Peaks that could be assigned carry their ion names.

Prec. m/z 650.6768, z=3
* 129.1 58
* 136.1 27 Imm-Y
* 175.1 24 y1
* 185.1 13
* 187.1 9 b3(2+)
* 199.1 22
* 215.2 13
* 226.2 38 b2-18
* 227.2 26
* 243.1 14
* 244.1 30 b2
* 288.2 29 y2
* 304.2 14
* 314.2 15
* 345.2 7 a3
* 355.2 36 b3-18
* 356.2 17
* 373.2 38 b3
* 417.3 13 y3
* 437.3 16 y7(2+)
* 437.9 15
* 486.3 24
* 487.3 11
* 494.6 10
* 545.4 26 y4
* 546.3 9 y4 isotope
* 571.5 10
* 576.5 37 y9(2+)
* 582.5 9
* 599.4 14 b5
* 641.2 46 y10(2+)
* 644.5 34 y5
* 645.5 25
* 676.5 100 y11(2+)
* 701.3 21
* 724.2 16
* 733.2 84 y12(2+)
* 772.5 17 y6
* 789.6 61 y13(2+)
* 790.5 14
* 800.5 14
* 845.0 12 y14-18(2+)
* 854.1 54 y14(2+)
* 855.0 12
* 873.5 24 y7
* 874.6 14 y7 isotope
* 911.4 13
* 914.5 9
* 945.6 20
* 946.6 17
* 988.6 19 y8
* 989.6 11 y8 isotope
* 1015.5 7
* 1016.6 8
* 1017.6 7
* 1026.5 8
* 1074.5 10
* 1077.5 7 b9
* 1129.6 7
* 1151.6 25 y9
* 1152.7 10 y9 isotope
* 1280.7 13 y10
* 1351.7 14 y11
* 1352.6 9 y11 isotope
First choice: DKEIIAEYDTQVKEIR
Estimated probability: 99%
Elemental formula: C85H140N22O30 | Monoisotopic mass: 1949.0106 Da | Precursor error: -1.0 ppm | Bonds covered: 14 of 15 | Species: Mus musculus | Measured neutral mass: 1949.009 Da

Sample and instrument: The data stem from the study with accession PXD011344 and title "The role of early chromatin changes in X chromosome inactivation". Taxonomy: Mus musculus. Nuclear extracts, anti-FLAG M2 magnetic bead IP, on-bead trypsin/LysC digestion, C18 StageTip desalting; nano-LC on 50 cm C18 column, 100 min gradient, Orbitrap Fusion with HCD fragmentation and ion trap MS2; label-free quantification. Experimental condition: strain: TX1072 female embryonic stem cell line or derived clone; material: embryonic stem cell nuclear extract; extract: anti-FLAG immunoprecipitation, on-bead digest. The peptides come from proteins digested with trypsin. The measurements used Orbitrap Fusion as the mass spectrometer and HCD for fragmentation. Fragments were measured at unit resolution, so match them within 0.5 m/z.